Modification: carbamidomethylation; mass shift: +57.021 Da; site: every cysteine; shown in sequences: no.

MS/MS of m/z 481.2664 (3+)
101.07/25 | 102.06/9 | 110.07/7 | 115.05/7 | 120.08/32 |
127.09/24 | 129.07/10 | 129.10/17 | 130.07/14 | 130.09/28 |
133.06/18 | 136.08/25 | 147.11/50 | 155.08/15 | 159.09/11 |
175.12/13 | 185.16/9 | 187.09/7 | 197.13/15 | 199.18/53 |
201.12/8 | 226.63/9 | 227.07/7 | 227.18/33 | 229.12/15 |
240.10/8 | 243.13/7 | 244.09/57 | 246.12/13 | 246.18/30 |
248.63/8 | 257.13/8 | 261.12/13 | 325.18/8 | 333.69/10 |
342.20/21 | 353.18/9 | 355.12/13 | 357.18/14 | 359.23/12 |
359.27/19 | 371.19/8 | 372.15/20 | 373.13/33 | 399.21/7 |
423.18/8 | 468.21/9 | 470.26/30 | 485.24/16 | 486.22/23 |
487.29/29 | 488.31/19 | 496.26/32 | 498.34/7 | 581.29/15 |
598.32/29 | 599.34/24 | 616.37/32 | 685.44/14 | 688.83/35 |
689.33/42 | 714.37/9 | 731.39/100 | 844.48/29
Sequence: LLDQQLDQELVK
Chance of being right: 0.99
Also possible: nothing close
Modifications: none; Theoretical neutral mass: 1440.7824 Da; Precursor error: -3.5 ppm; Matched intensity: 63%; Organism: Homo sapiens; Observed mass: 1440.777 Da
Marked peaks:
- 101.07: imm Q
- 102.06: imm E
- 129.10: y_1-H2O
- 130.09: y_1-NH3
- 147.11: y_1
- 199.18: a_2
- 201.12: int. LD-CO
- 227.18: b_2
- 229.12: int. LD
- 243.13: int. EL
- 244.09: int. DQ
- 246.18: y_2
- 257.13: int. QQ
- 342.20: b_3
- 353.18: int. QEL-H2O
- 355.12: int. DQE-H2O
- 357.18: int. LDQ
- 359.27: y_3
- 371.19: int. QEL
- 372.15: int. DQQ
- 373.13: int. DQE
- 470.26: b_4
- 485.24: int. LDQQ
- 486.22: int. LDQE
- 488.31: y_4
- 581.29: b_5-NH3
- 598.32: b_5
- 599.34: y_5-NH3
- 616.37: y_5
- 714.37: y_6-NH3
- 731.39: y_6
- 844.48: y_7

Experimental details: The sample derives from Homo sapiens. Conditions of this sample: material: saliva; clinical group: healthy; fraction: 5. Digested with trypsin. How were the ions fragmented? By HCD.